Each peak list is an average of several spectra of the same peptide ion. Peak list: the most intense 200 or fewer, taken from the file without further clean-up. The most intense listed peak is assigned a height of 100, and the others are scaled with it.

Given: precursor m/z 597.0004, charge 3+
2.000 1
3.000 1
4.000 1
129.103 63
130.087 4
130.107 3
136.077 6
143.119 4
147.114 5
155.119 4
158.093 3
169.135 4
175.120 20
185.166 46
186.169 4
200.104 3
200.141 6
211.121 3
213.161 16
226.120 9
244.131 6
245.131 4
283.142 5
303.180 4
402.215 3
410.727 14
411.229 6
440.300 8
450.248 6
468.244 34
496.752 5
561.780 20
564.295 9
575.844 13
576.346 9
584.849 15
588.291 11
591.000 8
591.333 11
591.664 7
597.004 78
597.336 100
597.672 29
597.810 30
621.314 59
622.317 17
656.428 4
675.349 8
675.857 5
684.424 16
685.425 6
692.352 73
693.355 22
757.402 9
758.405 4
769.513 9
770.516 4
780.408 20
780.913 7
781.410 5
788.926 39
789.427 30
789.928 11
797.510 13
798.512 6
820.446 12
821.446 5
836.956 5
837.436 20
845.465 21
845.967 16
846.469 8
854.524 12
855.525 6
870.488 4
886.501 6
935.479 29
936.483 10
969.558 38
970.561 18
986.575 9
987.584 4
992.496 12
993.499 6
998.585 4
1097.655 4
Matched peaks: y1-NH3 at 158.093 | y1 at 175.120 | a2 at 185.166 | a2 iso1 at 186.169 | int KA at 200.141 | b2 at 213.161 | int DK at 244.131 | int PF at 245.131 | y2 at 303.180 | y7-NH3 2+ at 402.215 | y7 2+ at 410.727 | y7 2+ iso1 at 411.229 | b4 at 440.300 | y3 at 450.248 | y8 2+ at 468.244 | y9 2+ at 496.752 | y4 at 564.295 | b11-H2O 2+ at 575.844 | b11-H2O 2+ iso1 at 576.346 | b11 2+ at 584.849 | p-H2O 3+ at 591.000 | p-NH3 3+ at 591.333 | p-NH3 3+ iso1 at 591.664 | p 3+ at 597.004 | p 3+ iso1 at 597.336 | p 3+ iso2 at 597.672 | y5 at 621.314 | y5 iso1 at 622.317 | a6 at 656.428 | b6 at 684.424 | b6 iso1 at 685.425 | y6 at 692.352 | y6 iso1 at 693.355 | a7 at 769.513 | a7 iso1 at 770.516 | y14-NH3 2+ at 780.408 | y14-NH3 2+ iso1 at 780.913 | y14-NH3 2+ iso2 at 781.410 | y14 2+ at 788.926 | y14 2+ iso1 at 789.427 | y14 2+ iso2 at 789.928 | b7 at 797.510 | b7 iso1 at 798.512 | y7 at 820.446 | y7 iso1 at 821.446 | y15-NH3 2+ at 836.956 | y15 2+ at 845.465 | y15 2+ iso1 at 845.967 | y15 2+ iso2 at 846.469 | b8 at 854.524 | b8 iso1 at 855.525 | y8 at 935.479 | y8 iso1 at 936.483 | b9 at 969.558 | b9 iso1 at 970.561 | y9 at 992.496 | y9 iso1 at 993.499 | b10 at 1097.655
Call: VIARPFIGDKAGNFQR
How sure: very strong, 99%
Cleavages seen: 13 of 15
Source protein: Phosphopentomutase (deoB, P0A6K6)
Residues: 211-226
Protein's organism: Escherichia coli
Stretches of unproven order: A3-R4, P5-F6

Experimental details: Source organism: Escherichia coli. Precursor fragmentation: HCD.